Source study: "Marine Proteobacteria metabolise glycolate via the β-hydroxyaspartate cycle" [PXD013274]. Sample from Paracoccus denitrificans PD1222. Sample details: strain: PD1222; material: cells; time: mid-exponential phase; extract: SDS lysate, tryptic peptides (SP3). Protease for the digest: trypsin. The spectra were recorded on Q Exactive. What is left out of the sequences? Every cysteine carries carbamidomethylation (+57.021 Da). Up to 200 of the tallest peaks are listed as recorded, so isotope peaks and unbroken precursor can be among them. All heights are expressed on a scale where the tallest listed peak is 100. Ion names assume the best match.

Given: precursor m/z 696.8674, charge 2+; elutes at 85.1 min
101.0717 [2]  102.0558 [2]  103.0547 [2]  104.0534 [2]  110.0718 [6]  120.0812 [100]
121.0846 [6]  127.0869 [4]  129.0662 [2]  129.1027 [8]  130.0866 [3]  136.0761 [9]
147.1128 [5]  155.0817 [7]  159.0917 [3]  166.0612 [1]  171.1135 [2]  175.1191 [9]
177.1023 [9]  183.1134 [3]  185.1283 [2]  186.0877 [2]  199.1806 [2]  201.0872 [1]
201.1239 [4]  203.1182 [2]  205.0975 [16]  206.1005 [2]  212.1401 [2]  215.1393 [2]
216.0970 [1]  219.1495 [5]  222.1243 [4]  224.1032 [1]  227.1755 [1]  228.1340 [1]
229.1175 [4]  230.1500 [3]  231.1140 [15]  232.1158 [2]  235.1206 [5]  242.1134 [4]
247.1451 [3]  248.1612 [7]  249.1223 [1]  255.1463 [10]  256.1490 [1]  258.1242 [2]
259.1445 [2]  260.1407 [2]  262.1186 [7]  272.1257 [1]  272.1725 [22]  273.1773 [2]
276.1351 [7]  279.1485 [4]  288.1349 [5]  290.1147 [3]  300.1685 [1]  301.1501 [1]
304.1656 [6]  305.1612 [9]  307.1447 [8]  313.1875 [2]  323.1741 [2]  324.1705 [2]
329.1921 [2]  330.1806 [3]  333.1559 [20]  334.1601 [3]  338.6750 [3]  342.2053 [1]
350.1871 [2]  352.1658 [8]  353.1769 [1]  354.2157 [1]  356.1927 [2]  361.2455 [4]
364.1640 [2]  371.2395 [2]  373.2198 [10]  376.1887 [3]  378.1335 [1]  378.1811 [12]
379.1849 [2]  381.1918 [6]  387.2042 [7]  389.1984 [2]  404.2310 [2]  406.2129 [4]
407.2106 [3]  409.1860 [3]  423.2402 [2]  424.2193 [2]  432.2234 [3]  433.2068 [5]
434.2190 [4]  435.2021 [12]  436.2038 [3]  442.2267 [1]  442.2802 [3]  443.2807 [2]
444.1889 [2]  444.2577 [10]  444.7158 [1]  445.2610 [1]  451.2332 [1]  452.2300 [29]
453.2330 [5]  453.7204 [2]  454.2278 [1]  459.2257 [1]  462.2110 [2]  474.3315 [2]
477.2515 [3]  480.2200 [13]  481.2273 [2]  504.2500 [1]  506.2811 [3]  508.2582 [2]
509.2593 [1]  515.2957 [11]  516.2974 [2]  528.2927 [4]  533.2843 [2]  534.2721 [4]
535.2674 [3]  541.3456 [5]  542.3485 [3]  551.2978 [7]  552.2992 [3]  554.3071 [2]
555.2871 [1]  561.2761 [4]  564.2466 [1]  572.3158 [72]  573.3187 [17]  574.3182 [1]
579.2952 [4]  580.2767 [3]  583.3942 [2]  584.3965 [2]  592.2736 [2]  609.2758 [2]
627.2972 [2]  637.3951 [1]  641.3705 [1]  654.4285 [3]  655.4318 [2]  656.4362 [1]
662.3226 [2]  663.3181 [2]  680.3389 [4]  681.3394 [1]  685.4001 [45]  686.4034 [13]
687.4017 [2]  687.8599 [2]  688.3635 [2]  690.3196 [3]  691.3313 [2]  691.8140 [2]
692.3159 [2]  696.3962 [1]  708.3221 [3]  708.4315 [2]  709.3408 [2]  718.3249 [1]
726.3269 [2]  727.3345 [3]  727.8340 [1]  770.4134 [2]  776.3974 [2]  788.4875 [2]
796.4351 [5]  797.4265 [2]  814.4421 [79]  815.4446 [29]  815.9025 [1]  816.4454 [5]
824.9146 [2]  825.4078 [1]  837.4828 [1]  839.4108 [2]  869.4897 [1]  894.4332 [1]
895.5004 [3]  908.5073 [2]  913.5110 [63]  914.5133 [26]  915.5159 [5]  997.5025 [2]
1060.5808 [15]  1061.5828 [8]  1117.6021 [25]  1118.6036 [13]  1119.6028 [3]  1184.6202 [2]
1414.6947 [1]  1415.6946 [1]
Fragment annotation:
175.1191  y1 +R
272.1725  y2 +P
373.2198  y3 +T
444.2577  y4 +A
515.2957  y5 +A
572.3158  y6 +G
685.4001  y7 +I
814.4421  y8 +E
913.5110  y9 +V
1060.5808  y10 +F
1117.6021  y11 +G
129.0662  b2 +AG
276.1351  b3 +F
333.1559  b4 +G
480.2200  b5 +F
579.2952  b6 +V
255.1463  y2-NH3
356.1927  y3-NH3
554.3071  y6-H2O
555.2871  y6-NH3
796.4351  y8-H2O
895.5004  y9-H2O
258.1242  b3-H2O
462.2110  b5-H2O
690.3196  b7-H2O
101.0717  a2
305.1612  a4
452.2300  a5
551.2978  a6
687.8599  p-H2O^2
171.1135  int. IG
177.1023  int. GF-CO
201.1239  int. VE-CO
205.0975  int. GF
219.1495  int. FV-CO
229.1175  int. VE
247.1451  int. FV
262.1186  int. GFG
301.1501  int. GAAT
304.1656  int. GFV
313.1875  int. IGAA
342.2053  int. VEI
352.1658  int. FGF
376.1887  int. FVE
409.1860  int. GFGF
433.2068  int. GFVE
451.2332  int. FGFV
102.0558  E immonium
120.0812  F immonium
121.0846  F immonium M+1
206.1005  int. GF M+1
256.1490  y2-NH3 M+1
273.1773  y2 M+1
334.1601  b4 M+1
445.2610  y4 M+1
453.2330  a5 M+1
481.2273  b5 M+1
516.2974  y5 M+1
552.2992  a6 M+1
573.3187  y6 M+1
574.3182  y6 M+2
686.4034  y7 M+1
687.4017  y7 M+2
688.3635  p-H2O^2 M+1
815.4446  y8 M+1
816.4454  y8 M+2
914.5133  y9 M+1
915.5159  y9 M+2
1061.5828  y10 M+1
1118.6036  y11 M+1
1119.6028  y11 M+2
Peptide call: AGFGFVEIGAATPR, 99%
Mass error: +0.4 ppm | Species: Paracoccus denitrificans | Measured neutral mass: 1391.720 Da | Residues the ladder does not order: A1-G2